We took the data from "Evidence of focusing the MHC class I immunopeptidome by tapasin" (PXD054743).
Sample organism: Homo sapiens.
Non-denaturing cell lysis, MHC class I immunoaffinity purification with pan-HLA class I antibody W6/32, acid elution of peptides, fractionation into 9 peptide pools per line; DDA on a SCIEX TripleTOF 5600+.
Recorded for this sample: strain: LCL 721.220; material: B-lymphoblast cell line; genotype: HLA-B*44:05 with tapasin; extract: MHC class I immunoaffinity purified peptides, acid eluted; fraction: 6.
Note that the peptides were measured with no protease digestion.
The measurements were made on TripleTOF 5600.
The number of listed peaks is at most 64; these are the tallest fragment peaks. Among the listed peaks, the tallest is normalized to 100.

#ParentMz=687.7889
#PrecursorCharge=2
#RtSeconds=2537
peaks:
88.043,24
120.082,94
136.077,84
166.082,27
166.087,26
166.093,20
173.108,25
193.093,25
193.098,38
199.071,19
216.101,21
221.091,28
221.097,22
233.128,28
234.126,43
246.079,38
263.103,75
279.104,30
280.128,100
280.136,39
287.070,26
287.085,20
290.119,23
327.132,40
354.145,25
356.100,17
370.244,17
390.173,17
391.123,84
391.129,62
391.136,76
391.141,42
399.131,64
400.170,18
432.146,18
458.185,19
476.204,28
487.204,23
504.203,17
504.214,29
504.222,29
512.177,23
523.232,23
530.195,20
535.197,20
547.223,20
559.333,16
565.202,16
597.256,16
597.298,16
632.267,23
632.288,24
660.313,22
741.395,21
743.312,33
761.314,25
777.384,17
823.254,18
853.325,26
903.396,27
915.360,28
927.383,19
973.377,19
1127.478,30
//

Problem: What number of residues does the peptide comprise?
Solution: Number of residues: 11.

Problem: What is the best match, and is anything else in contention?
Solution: NEM(ox)IQENGYNF - almost certain, 99%

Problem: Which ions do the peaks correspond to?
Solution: 120.082 imm(F) | 136.077 imm(Y) | 166.087 y1 | 216.101 a2 | 263.103 y2-17 | 280.128 y2 | 327.132 b3-64 | 390.173 int EM(ox)I | 391.129 b3 | 504.214 b4 | 632.267 b5 | 743.312 y6 | 761.314 b6 | 915.360 b8-17